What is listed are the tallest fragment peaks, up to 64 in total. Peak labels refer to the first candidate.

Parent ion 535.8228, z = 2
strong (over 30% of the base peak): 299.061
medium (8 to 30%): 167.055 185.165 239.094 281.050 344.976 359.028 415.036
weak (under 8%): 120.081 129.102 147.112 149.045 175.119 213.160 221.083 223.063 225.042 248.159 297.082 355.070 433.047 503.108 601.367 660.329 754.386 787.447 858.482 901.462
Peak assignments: y1 = 147.11; y5 = 601.37; y6 = 787.45; y7 = 858.48; b2 = 213.16; y1-H2O = 129.10; a2 = 185.17
Peptide candidates: {"LVAWNNLLK": "high"}
Mods: none
Molecular formula: C51H83N13O12
Mass error: +2.5 ppm
Backbone bonds with an ion: 4 of 8
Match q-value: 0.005
Observed mass: 1069.631 Da
Residues whose order the peaks leave open: L1-V2, N5-L8

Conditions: Protease for the digest: trypsin. Peptides were fragmented with HCD and the spectra were recorded on Q Exactive.